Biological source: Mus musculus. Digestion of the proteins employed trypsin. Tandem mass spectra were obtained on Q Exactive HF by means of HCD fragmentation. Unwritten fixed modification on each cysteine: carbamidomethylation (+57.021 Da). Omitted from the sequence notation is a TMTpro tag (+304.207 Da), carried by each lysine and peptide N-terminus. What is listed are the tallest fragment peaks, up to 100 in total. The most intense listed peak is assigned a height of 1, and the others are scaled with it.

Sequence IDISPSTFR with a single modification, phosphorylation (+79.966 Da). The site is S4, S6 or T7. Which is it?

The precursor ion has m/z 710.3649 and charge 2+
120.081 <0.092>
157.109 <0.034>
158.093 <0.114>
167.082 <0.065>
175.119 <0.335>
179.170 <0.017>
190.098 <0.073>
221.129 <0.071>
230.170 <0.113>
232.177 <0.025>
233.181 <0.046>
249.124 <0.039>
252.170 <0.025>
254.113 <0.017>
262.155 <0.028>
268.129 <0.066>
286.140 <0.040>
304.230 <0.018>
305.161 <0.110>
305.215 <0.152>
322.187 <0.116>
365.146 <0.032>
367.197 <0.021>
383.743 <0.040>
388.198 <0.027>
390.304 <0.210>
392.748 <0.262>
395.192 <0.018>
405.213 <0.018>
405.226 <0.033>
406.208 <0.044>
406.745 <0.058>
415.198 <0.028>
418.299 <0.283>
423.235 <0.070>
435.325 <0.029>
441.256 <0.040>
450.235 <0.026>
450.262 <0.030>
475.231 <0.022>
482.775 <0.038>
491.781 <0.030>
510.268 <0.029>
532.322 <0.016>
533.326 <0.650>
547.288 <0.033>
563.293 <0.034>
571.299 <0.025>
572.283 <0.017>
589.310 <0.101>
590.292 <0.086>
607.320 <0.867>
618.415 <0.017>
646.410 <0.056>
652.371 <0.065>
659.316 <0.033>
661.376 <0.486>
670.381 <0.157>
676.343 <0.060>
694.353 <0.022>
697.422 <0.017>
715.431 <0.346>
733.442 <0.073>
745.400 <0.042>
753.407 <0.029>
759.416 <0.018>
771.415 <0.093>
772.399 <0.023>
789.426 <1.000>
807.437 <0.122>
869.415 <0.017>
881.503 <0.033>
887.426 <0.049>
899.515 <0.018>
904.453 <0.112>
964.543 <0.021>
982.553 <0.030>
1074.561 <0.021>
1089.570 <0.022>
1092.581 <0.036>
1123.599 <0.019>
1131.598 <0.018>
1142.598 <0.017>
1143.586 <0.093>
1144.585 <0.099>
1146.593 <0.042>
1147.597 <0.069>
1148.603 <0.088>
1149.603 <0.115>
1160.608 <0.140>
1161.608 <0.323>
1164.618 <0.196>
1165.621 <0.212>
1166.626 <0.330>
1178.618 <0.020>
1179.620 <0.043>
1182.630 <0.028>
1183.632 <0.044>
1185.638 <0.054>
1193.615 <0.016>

The modification is placed on S4, which gives IDIS[Phospho]PSTFR. Take y_4 at 510.268 and y_5 at 607.320: this evidence fits S4 and not S6. ion(s): y_3 at 423.235, y_4 at 510.268 and y_5 at 607.320 | fits: S4 | does not fit: T7.

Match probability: 99%
Peaks accounted for: y_1 175.119, y_2 322.187, y_3 423.235, y_4 510.268, y_5 607.320, b_1 418.299, b_2 533.326, b_3 646.410, y_1-H2O 157.109, y_1-NH3 158.093, y_2-NH3 305.161, y_3-H2O 405.226, y_3-NH3 406.208, y_5-H2O 589.310, y_5-NH3 590.292, y_6-H3PO4 676.343, y_7-H3PO4 789.426, y_8-H3PO4 904.453, b_4-H3PO4 715.431, b_6-H3PO4 899.515, a_1 390.304, a_3 618.415, p-H3PO4²⁺ 661.376, TF-CO internal 221.129, TF internal 249.124, PST-H2O internal 268.129, PST internal 286.140, imm(F) 120.081, whole tag 305.215